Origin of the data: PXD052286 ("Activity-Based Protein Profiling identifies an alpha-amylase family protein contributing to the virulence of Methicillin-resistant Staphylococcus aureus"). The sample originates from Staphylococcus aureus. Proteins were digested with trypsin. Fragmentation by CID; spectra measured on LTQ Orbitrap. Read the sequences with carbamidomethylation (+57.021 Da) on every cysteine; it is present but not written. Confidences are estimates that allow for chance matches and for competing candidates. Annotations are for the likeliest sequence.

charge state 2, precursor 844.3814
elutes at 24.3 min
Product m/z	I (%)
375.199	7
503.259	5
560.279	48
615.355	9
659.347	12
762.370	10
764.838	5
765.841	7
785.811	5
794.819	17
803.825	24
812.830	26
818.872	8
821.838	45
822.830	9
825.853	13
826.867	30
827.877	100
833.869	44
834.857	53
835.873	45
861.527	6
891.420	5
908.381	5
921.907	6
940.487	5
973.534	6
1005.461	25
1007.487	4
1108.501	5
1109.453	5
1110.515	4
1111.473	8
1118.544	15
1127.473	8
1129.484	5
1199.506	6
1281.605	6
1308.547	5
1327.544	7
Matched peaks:
m/z 762.37: y7
m/z 891.42: y8 +E
m/z 1005.46: y9 +N
m/z 1118.54: y10 +I
m/z 1281.61: y11 +Y
m/z 1327.54: b11
m/z 908.38: b7-H2O
m/z 835.87: precursor-NH3^2
Likeliest peptide: ENYYINESDAQSVR
Certainty: firm
Molecular formula: C71H106N20O28
Calculated mass: 1686.7485 Da
Error: -0.2 ppm
Explained intensity: 18%
Cleavages seen: 6 of 13
Protein match: Septation ring formation regulator EzrA (ezrA, P64002)
Measured neutral mass: 1686.748 Da
Order not shown by the fragments: E1-Y3, S8-Q11, S12-R14